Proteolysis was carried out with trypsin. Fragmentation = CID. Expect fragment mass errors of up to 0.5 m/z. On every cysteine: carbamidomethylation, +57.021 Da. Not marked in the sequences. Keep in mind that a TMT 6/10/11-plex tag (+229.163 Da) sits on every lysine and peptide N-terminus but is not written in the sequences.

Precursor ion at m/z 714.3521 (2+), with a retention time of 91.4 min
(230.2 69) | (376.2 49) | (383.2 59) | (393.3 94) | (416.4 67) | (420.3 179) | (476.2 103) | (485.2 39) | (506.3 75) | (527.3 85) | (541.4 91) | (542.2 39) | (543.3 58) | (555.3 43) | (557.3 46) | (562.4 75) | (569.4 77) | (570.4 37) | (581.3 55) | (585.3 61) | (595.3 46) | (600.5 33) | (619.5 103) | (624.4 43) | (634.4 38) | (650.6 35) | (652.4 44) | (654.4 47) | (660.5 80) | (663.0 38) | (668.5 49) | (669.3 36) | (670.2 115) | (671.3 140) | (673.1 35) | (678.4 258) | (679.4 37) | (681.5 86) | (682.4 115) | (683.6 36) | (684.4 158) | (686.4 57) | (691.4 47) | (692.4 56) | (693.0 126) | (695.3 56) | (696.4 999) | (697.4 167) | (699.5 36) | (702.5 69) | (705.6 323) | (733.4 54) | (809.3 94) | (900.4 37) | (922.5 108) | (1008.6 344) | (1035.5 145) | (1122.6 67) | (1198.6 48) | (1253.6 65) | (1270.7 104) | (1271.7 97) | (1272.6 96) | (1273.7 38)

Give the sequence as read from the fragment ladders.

With m/z 714.3521 and charge 2+, the precursor has a neutral mass of 1426.690 Da.

y ions: C-terminus first, starting mass water plus a proton (19.018):
y 420.3: +401.3 = a gap of unknown composition
y 695.3: +275.0 = tentatively C(+57.02) + D, or F + Q, or M(+15.99) + Q, order unknown
y 809.3: +114.0 = N
y 922.5: +113.2 = L/I
y 1035.5: +113.0 = L/I
From the final y ion to the full peptide (MH+): 392.2 = Y with the terminal +229.16

b ladder, read from the N-terminal end, beginning with a proton (1.007):
b1 393.3: +392.3 = Y with the terminal +229.16
b2 506.3: +113.0 = L/I
b3 619.5: +113.2 = L/I
b4 733.4: +113.9 = N
b6 1008.6: +275.2 = tentatively C(+57.02) + D, or F + Q, or M(+15.99) + Q, order unknown
b7 1122.6: +114.0 = N
b8 1253.6: +131.0 = M
The last b ion falls 156.1 short of MH+ minus water, which corresponds to R

Sequence with mass gaps: YLLN[275.2]NMR. L stands for leucine or isoleucine, which have the same mass.

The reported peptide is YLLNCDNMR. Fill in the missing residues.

The gap of 275.2 is C[+57.0215]D, calculated 275.058.
The whole peptide comes to 1426.690 Da, against 1426.690 measured.

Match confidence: very high, 99%
Ions assigned:
393.3: b1
420.3: y3
506.3: b2
619.5: b3
695.3: y5
705.6: precursor-H2O++
733.4: b4
809.3: y6
922.5: y7
1008.6: b6
1035.5: y8
1122.6: b7
1253.6: b8